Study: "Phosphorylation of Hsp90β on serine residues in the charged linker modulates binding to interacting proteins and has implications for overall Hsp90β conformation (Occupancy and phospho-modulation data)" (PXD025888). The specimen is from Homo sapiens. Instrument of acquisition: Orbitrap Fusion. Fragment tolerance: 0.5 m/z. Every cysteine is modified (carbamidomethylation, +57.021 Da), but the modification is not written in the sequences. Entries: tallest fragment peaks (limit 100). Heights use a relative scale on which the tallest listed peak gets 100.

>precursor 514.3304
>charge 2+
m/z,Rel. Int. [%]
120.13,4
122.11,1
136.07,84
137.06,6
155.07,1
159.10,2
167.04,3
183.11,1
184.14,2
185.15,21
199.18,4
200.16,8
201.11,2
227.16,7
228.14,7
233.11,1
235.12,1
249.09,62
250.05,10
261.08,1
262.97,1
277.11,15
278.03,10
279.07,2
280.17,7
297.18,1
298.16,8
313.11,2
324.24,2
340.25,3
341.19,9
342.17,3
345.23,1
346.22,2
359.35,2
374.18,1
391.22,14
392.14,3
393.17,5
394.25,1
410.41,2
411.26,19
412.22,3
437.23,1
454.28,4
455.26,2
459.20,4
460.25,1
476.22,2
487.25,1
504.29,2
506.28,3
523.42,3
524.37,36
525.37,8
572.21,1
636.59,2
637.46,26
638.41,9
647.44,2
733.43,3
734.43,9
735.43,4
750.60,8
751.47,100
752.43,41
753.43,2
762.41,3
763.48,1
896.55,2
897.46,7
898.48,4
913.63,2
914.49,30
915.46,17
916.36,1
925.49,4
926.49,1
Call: LYNLLLLR(+10) (99%)
Modified residues: a heavy SILAC label on R8
Monoisotopic mass: 1026.6465 Da
Error: -0.3 ppm
Bonds covered: 7 of 7
Precursor neutral mass: 1026.646 Da
Order not fixed by the main ion series: none
Annotated peaks: 185.15 [y1], 298.16 [y2], 411.26 [y3], 524.37 [y4], 637.46 [y5], 751.47 [y6], 914.49 [y7], 277.11 [b2], 391.22 [b3], 504.29 [b4], 167.04 [y1-H2O], 280.17 [y2-H2O], 393.17 [y3-H2O], 733.43 [y6-H2O], 734.43 [y6-NH3], 897.46 [y7-NH3], 249.09 [a2], 136.07 [Imm-Y], 392.14 [b3 iso1], 412.22 [y3 iso1], 525.37 [y4 iso1], 638.41 [y5 iso1], 735.43 [y6-NH3 iso1], 752.43 [y6 iso1], 898.48 [y7-NH3 iso1], 915.46 [y7 iso1]